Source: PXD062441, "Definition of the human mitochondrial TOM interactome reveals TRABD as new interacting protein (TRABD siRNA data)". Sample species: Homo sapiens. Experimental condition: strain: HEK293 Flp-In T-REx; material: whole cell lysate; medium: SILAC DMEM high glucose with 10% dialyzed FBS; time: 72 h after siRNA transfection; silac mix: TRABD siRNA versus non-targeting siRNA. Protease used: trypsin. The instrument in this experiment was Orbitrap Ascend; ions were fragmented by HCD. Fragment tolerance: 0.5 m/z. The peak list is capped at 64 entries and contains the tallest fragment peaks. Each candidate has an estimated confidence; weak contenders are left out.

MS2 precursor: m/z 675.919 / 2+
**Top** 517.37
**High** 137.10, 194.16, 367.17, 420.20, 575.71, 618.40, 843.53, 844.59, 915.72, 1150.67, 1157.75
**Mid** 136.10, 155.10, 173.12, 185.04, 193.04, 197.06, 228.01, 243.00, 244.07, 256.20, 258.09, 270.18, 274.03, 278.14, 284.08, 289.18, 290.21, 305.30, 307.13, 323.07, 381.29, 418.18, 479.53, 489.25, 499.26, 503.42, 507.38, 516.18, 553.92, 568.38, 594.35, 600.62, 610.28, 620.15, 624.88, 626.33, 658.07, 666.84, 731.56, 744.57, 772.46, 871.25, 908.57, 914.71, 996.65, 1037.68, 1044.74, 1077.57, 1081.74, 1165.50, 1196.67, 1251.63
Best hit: GK[Label:13C(6)15N(2)]LEAIITPPPAK[Label:13C(6)15N(2)] (confidence 99%)
Theoretical neutral mass: 1349.8253 Da
Bonds covered: 10 of 12
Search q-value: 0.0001
Protein: Core histone macro-H2A.1 (MACROH2A1, O75367)
Location: 122-134
Measured neutral mass: 1349.823 Da
Order taken from the database: G1-K2, P11-A12
Peak assignments: 155.10 is y1; 323.07 is y3; 420.20 is y4; 517.37 is y5; 618.40 is y6; 731.56 is y7; 844.59 is y8; 915.72 is y9; 1044.74 is y10; 1157.75 is y11; 194.16 is b2; 307.13 is b3; 507.38 is b5; 367.17 is b7²⁺; 1196.67 is b12; 137.10 is y1-H2O; 305.30 is y3-H2O; 499.26 is y5-H2O; 289.18 is b3-H2O; 489.25 is b5-H2O; 914.71 is b9-NH3; 479.53 is a5; 666.84 is precursor-H2O²⁺